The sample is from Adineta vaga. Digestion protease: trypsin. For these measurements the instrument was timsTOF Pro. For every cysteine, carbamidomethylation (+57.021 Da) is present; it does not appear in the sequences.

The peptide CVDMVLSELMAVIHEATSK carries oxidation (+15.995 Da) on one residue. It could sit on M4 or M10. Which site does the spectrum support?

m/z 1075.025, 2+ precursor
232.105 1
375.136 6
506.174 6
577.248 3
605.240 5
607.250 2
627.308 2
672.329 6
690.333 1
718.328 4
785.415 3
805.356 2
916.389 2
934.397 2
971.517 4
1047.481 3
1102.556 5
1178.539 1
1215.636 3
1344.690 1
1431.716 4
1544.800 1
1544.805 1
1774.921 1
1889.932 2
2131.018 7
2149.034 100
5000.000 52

Localization to M10 is in line with b4 at 506.174, b5 at 605.240 and y10 at 1102.556; localization to M4 is not. M10 carries the modification: CVDMVLSELM(+15.99)AVIHEATSK.

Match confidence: 99%
Annotated peaks:
375.136	b3
506.174	b4
577.248	a5
605.240	b5
672.329	y6
690.333	a6
718.328	b6
785.415	y7
805.356	b7
916.389	b8-H2O
934.397	b8
1047.481	b9
1102.556	y10
1215.636	y11
1344.690	y12
1431.716	y13
1544.800	y14
1774.921	y16
1889.932	y17
2149.034	precursor